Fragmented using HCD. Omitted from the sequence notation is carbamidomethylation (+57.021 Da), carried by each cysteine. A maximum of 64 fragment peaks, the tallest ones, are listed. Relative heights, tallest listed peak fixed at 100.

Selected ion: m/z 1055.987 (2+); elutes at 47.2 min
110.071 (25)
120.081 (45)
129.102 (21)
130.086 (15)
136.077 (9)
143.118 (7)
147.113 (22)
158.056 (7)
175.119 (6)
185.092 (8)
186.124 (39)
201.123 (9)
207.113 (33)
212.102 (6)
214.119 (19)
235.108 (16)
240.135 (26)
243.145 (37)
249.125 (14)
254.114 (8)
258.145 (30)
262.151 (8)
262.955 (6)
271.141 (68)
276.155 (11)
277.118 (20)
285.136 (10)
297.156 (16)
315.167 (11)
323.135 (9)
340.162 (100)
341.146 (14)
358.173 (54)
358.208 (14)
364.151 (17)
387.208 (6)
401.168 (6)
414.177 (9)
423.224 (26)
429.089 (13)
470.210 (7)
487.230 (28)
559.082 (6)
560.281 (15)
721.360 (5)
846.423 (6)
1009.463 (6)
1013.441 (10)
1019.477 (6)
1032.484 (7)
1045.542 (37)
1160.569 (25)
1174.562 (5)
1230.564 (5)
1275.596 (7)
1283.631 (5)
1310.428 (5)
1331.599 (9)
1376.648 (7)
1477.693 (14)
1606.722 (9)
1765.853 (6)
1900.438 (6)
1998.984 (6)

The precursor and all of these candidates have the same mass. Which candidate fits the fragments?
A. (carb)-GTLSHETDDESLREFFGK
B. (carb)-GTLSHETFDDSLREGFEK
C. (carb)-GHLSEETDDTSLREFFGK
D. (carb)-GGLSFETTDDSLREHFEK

Chosen: D ((carb)-GGLSFETTDDSLREHFEK).

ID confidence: firm, 99%
Labelled peaks: {"imm. H": 110.071, "imm. F": 120.081, "y1-H2O": 129.102, "y1-NH3": 130.086, "y1": 147.113, "b2": 158.056, "LS internal": 201.123, "SF-CO internal": 207.113, "SF internal": 235.108, "a3": 243.145, "FE-CO internal": 249.125, "y2-H2O": 258.145, "b3": 271.141, "y2": 276.155, "FE internal": 277.118, "HF internal": 285.136, "b4-H2O": 340.162, "b4": 358.173, "SFE internal": 364.151, "EHF internal": 414.177, "y3": 423.224, "b5-H2O": 487.230, "y4": 560.281, "y8": 1045.542, "y9": 1160.569, "y10": 1275.596, "y11": 1376.648, "y12": 1477.693, "y13": 1606.722}